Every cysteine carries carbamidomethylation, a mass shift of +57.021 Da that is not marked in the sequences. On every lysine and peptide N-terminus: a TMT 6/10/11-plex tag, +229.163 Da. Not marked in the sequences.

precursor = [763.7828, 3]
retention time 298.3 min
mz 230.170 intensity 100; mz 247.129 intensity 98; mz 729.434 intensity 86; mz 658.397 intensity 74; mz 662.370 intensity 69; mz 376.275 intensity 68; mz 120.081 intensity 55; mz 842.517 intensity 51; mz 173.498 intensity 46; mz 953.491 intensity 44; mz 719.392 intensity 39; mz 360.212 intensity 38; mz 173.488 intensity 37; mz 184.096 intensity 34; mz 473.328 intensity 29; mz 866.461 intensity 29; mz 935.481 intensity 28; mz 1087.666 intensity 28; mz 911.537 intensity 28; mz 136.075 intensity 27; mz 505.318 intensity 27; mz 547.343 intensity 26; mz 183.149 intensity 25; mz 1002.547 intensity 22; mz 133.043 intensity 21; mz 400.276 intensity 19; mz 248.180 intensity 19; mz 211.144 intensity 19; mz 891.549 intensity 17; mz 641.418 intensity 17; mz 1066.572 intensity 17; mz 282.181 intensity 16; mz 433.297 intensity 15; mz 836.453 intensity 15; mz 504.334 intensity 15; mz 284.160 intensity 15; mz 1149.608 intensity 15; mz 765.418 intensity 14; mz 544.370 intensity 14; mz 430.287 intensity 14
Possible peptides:
1) SLLDALCISPVSKPLAF	90%
Theoretical neutral mass: 2288.3220 Da | Error: +2.0 ppm | Explained intensity: 38% | Protein: PDZ and LIM domain 5 (PDLIM5, A0A8D1KNL1) | Observed mass: 2288.327 Da | Specificity: one end was not made by the enzyme
Fragment matches:
y6+ 891.55
y8+ 1087.67
b2+ 430.29
b4+ 658.40
b5+ 729.43
b6+ 842.52
b7+ 1002.55
int. PLA 282.18
int. SPV 284.16
int. PVSK 641.42
Imm-F 120.08
Imm-C(cam) 133.04
tag ion 230.17

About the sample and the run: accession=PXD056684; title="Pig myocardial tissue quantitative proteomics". Sample origin: Sus scrofa domesticus. Conditions of this sample: strain: Large White; material: myocardial tissue. Proteins were digested with trypsin. Acquisition details: instrument Orbitrap Fusion, fragmentation HCD.